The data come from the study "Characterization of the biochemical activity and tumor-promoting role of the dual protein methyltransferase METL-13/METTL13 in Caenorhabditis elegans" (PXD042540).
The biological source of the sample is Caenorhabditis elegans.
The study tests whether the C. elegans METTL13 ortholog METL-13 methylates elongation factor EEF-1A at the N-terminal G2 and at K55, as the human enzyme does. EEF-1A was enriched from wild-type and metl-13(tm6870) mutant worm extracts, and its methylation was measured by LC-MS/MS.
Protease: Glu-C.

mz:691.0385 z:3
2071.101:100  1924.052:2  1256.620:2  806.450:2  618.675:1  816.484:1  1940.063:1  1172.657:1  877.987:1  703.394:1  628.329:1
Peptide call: MGKGSFKYAWVLDKLKAE
Match probability: 90%
Modified residues: none; Cleavages seen: 6 of 17; From protein: Elongation factor 1-alpha (eef-1A.1, P53013); Protein's organism: Caenorhabditis elegans
Fragment matches:
b11++ 628.329
y6 703.394
y7 816.484
y15++ 877.987
y10 1172.657
b17 1924.052
y17 1940.063
precursor 2071.101